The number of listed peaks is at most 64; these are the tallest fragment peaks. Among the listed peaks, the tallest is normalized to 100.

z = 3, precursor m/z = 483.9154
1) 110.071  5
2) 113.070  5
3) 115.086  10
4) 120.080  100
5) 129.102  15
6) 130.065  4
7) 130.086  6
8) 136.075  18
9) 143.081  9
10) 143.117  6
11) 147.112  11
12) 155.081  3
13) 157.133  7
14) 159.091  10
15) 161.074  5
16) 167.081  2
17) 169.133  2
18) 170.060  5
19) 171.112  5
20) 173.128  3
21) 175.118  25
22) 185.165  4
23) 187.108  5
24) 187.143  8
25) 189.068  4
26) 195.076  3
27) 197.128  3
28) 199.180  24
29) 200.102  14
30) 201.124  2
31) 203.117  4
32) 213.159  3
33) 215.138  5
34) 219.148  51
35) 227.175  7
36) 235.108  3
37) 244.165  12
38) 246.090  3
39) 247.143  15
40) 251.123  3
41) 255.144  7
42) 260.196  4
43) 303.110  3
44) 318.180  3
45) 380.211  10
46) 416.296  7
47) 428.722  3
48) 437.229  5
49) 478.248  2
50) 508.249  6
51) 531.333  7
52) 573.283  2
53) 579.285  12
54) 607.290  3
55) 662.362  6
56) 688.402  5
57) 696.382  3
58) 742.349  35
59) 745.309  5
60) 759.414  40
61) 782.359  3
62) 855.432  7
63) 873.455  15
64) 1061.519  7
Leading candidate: FVAAGMNPMDLKR
Assignment confidence: 99%
Close rivals: none close
Mods: none
Theoretical neutral mass: 1448.7268 Da
Mass error: -1.7 ppm
Share of listed intensity explained: 55%
Bond coverage: 8 of 12
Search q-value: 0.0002
Measured neutral mass: 1448.724 Da
Peak annotations:
m/z 115.086: int. AA-CO
m/z 120.080: F immonium
m/z 143.081: int. AA
m/z 143.117: int. VA-CO
m/z 161.074: int. GM-CO
m/z 171.112: int. VA
m/z 175.118: y1
m/z 189.068: int. GM
m/z 200.102: int. AAG
m/z 219.148: a2
m/z 246.090: int. MN
m/z 247.143: b2
m/z 303.110: int. GMN
m/z 318.180: b3
m/z 380.211: y6^2
m/z 416.296: y3
m/z 428.722: y7-NH3^2
m/z 437.229: y7^2
m/z 662.362: y5
m/z 759.414: y6
m/z 873.455: y7
m/z 1061.519: y9

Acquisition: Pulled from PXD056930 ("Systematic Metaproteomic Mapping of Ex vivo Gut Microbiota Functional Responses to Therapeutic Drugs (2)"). The sample: organism: human gut metagenome; material: feces (ex vivo cultured gut microbiota). Peptides were generated by digestion with trypsin. Acquisition details: instrument Orbitrap Exploris 480, fragmentation HCD.